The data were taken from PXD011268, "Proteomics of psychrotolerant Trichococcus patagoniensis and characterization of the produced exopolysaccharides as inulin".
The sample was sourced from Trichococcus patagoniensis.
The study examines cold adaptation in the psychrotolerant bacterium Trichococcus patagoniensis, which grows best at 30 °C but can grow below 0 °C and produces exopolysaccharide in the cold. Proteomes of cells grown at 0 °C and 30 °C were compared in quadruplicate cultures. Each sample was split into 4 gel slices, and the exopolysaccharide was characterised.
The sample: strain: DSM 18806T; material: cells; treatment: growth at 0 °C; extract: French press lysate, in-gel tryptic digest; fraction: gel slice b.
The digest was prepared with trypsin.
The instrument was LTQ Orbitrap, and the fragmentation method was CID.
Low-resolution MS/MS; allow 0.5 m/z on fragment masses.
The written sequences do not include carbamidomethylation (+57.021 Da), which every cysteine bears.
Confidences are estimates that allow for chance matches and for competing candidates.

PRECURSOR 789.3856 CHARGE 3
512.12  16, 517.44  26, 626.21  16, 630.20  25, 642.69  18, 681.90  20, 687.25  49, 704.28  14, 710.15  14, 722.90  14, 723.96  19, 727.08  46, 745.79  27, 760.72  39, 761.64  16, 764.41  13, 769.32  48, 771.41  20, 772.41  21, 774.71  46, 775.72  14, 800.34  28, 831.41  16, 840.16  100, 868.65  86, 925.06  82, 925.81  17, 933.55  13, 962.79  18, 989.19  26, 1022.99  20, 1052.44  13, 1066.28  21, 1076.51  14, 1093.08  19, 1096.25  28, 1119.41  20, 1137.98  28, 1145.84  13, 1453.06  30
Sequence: M[+15.9949]FNETNQAADLSDILGIENVR
Confidence: very likely
Competing matches: n/a
Modified residues: oxidation on M1; Error: +5.5 ppm; Bond coverage: 7 of 20; Observed mass: 2365.135 Da; Order not shown by the fragments: M1-L11, S12-D13, E18-V20
Explained peaks: 840.16 -> b15 2+, 868.65 -> b16 2+, 925.06 -> b17 2+, 687.25 -> y6, 774.71 -> b14-H2O 2+, 727.08 -> b13 2+, 800.34 -> y7, 1096.25 -> b20 2+, 630.20 -> y5, 831.41 -> b15-H2O 2+, 626.21 -> b11 2+